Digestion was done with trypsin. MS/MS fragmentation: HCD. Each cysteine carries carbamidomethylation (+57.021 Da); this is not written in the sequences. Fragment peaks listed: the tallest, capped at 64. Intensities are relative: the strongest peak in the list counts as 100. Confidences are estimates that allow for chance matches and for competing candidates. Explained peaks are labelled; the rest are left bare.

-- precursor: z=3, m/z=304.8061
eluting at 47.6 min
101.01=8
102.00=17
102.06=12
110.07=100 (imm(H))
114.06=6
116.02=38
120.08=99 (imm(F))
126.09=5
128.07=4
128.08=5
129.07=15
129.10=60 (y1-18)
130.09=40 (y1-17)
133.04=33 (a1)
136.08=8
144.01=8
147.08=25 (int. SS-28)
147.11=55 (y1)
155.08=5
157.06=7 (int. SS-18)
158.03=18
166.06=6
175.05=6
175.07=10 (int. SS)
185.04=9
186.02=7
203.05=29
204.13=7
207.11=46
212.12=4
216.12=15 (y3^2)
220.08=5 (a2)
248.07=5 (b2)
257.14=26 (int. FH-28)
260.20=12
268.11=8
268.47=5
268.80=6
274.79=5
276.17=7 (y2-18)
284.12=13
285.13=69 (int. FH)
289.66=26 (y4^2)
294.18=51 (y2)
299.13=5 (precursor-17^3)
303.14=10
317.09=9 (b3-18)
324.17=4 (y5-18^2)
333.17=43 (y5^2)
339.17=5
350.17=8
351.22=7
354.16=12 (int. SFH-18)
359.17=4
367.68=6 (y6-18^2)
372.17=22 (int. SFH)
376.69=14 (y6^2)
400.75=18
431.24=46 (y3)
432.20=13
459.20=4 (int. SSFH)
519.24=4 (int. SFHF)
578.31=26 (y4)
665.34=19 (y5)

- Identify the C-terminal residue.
  Residue: lysine (K).

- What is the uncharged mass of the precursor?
  (m/z − 1.00728) × 3 = 911.396 Da.

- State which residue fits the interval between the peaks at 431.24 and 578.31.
  With a residue mass of 147.07, phenylalanine (F) matches the gap of 147.07.

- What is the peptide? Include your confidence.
  #1 CSSFHFK, probability 0.99

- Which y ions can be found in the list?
  y1, y2, y3, y4, y5 and y6.

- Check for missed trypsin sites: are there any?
  None were missed.

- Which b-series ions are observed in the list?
  b2.